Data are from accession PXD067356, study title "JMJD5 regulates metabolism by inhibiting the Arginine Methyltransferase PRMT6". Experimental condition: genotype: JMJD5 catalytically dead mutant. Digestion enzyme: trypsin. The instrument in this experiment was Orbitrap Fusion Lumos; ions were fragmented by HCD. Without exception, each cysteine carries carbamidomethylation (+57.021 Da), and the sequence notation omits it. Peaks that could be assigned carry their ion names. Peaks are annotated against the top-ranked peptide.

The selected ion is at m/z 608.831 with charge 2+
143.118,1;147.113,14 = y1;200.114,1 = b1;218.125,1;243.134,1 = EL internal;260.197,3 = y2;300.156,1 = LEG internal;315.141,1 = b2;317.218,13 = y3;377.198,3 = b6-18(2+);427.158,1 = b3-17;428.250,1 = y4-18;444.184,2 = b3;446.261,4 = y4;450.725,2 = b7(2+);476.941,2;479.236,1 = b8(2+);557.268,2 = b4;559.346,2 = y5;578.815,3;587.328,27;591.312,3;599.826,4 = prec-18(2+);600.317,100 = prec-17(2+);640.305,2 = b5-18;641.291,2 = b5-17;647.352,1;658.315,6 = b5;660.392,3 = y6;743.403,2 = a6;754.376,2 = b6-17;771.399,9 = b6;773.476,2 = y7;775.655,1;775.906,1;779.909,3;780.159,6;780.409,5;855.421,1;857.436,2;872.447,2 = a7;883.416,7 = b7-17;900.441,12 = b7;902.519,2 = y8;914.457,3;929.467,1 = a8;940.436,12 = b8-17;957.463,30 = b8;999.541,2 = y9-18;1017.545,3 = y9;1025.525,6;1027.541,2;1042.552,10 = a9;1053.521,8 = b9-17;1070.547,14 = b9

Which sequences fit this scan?
[Carbamyl]-RDELTLEGIK
Assignment confidence: highly likely